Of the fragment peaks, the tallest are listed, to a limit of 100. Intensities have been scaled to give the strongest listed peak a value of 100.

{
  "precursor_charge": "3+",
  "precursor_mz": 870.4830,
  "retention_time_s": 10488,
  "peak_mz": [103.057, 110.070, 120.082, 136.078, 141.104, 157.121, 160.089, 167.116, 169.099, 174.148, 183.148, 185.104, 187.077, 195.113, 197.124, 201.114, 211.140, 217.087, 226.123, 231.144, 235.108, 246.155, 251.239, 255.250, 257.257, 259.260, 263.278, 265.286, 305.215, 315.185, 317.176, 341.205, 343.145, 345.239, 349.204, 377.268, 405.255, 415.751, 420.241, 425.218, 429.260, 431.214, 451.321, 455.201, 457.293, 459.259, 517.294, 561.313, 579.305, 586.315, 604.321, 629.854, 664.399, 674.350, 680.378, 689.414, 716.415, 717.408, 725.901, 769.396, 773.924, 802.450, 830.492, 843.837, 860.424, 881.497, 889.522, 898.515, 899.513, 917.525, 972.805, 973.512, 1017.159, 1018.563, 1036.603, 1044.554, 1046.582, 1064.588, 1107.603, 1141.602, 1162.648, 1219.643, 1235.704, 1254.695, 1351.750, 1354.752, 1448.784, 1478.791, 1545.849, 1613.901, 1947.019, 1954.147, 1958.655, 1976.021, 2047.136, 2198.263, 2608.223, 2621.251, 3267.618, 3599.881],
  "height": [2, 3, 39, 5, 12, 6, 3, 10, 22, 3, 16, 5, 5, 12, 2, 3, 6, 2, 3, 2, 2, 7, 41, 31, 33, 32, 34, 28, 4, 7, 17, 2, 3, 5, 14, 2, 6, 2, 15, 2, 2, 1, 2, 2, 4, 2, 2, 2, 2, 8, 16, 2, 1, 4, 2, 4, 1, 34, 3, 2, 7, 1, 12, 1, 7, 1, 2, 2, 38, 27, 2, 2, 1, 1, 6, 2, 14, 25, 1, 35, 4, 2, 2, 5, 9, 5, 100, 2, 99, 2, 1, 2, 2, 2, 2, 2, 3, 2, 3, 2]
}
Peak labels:
246.155	y2
674.350	y5
860.424	y7
973.512	y8
1044.554	y9
1141.602	y10
1254.695	y11
1351.750	y12
1448.784	y13
1545.849	y14
420.241	b1
517.294	b2
604.321	b3
717.408	b4
830.492	b5
917.525	b6
1064.588	b7
586.315	b3-H2O
899.513	b6-H2O
1046.582	b7-H2O
689.414	a4
1036.603	a7
167.116	internal-PP-CO
195.113	internal-PP
235.108	internal-SF
120.082	imm(F)
305.215	tag ion
Proposed peptide: [+304.2071]-DPSLLSFPPPLPALGELWEAR
Conf.: 99%
Mods: a TMTpro tag on the N-terminus | Error: +1.8 ppm | Explained intensity: 55% | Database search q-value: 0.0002 | Species: Cricetulus griseus | Observed mass: 2608.427 Da

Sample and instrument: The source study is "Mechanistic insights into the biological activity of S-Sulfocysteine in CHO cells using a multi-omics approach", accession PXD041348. Origin (species): Cricetulus griseus. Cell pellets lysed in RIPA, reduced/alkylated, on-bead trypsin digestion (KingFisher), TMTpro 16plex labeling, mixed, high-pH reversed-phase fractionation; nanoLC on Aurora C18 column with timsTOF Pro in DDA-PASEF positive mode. Experimental condition: run type: fraction series; strain: CHO-K1 GS; material: cells; extract: tryptic peptides, high pH reversed-phase fraction; fraction: fraction 4. Protease used: trypsin. MS/MS acquired on timsTOF Pro.